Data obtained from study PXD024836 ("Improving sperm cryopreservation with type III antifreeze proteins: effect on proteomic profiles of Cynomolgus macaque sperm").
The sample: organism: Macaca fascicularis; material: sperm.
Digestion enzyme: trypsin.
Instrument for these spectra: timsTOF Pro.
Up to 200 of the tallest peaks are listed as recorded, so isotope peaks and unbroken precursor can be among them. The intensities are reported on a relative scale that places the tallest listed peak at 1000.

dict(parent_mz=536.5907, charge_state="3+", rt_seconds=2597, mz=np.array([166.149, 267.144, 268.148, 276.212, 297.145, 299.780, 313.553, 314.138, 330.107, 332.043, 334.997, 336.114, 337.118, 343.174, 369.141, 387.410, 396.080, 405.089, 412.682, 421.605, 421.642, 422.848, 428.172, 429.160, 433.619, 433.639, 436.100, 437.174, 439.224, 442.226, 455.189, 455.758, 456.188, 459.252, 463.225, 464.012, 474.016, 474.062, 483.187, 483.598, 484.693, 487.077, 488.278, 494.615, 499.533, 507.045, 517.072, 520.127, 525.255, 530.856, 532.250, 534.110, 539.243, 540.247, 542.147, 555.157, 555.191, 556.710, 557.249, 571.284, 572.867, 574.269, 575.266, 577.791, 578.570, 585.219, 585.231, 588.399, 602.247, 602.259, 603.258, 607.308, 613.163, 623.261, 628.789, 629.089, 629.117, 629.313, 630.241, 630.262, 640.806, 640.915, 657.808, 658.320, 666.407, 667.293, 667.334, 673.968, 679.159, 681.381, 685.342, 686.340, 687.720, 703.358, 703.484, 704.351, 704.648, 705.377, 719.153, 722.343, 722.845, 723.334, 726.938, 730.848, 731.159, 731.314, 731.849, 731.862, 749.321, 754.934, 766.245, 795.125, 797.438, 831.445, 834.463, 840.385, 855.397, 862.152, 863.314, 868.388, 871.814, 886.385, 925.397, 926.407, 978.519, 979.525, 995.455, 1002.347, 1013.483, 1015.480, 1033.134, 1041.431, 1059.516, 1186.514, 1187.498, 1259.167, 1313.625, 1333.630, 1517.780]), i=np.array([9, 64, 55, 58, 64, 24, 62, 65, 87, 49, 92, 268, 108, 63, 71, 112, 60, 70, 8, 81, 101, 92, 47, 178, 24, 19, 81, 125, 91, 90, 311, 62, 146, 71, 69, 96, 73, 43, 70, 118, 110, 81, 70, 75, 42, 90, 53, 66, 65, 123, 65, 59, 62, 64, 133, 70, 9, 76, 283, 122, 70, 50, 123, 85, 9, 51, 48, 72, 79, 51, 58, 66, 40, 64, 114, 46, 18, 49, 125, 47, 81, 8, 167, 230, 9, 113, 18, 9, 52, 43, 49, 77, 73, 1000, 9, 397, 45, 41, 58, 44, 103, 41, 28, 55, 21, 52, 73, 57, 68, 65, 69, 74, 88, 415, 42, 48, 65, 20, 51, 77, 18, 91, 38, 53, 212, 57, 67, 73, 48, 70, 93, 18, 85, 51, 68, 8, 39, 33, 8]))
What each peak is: [(703.358, "y6"), (831.445, "y7 +K"), (978.519, "y8 +F"), (571.284, "y9 2+ +Y"), (1313.625, "y11 +GD"), (730.848, "y12 2+ +F"), (630.262, "b5"), (667.293, "b11 2+"), (459.252, "y4-H2O"), (685.342, "y6-H2O"), (686.340, "y6-NH3"), (343.174, "y6-H2O 2+"), (722.343, "y12-NH3 2+"), (557.249, "b9-H2O 2+"), (267.144, "a2"), (602.259, "a5"), (429.160, "internal-PESD"), (442.226, "internal-KPES"), (483.187, "internal-FGDY"), (979.525, "y8 iso1")]
Possible sequences:
  FFGDYFKPESDKK (confidence 80%)
Observed mass: 1606.750 Da